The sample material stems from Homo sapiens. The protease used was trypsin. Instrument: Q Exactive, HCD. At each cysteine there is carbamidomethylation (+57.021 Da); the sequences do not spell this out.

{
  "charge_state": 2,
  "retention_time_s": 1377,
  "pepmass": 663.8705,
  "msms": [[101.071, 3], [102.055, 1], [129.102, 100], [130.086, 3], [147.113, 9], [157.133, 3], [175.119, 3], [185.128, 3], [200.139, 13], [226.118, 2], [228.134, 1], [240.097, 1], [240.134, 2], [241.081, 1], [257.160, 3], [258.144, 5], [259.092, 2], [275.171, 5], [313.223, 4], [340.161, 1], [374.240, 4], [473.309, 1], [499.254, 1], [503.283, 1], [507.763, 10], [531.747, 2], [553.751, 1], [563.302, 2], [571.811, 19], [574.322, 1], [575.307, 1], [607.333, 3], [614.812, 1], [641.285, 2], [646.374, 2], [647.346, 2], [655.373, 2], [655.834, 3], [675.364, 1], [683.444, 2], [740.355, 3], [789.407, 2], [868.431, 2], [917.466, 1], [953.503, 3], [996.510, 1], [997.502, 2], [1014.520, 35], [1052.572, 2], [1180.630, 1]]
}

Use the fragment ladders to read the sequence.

Converting the precursor at m/z 663.8705 (2+) to neutral mass gives 1325.726 Da.

y ladder as read from the C-terminus, with water plus a proton (19.018) as the base:
y1 147.113: +128.095 = K
y2 275.171: +128.058 = Q
y3 374.240: +99.069 = V
y4 503.283: +129.043 = E
y5 574.322: +71.039 = A
y6 675.364: +101.042 = T
y7 789.407: +114.043 = N
y8 917.466: +128.059 = Q
y9 1014.520: +97.054 = P
MH+ minus the last y ion: 312.21 = a gap consistent with R + R

The b-ion series, read from the N-terminus, with a start of 1.007 (one proton):
b2 185.128: +184.121 = a gap, perhaps A + L/I
b3 313.223: +128.095 = K
b 953.503: +640.280 = a gap of unknown composition
b 1052.572: +99.069 = V
b 1180.630: +128.058 = Q
Beyond the last b ion, up to the whole peptide (MH+, less water): 128.09 = K

From these steps alone: <gap 184.121>KPQNTAEVQK.

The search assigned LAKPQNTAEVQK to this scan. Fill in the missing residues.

Gap 184.121 -> LA (184.121)
Calculated mass 1325.730 Da; observed 1325.726 Da.

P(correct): 0.99
Fragment matches:
101.071 → immonium Q
102.055 → immonium E
129.102 → y1-H2O
130.086 → y1-NH3
147.113 → y1
157.133 → a2
185.128 → b2
200.139 → int. AK
226.118 → int. PQ
228.134 → int. VQ
257.160 → y2-H2O
258.144 → y2-NH3
275.171 → y2
313.223 → b3
340.161 → int. PQN
374.240 → y3
499.254 → y9-NH3^2
503.283 → y4
507.763 → y9^2
563.302 → y10-NH3^2
571.811 → y10^2
574.322 → y5
607.333 → y11^2
641.285 → int. PQNTAE
675.364 → y6
789.407 → y7
917.466 → y8
953.503 → b9
996.510 → y9-H2O
997.502 → y9-NH3
1014.520 → y9
1052.572 → b10
1180.630 → b11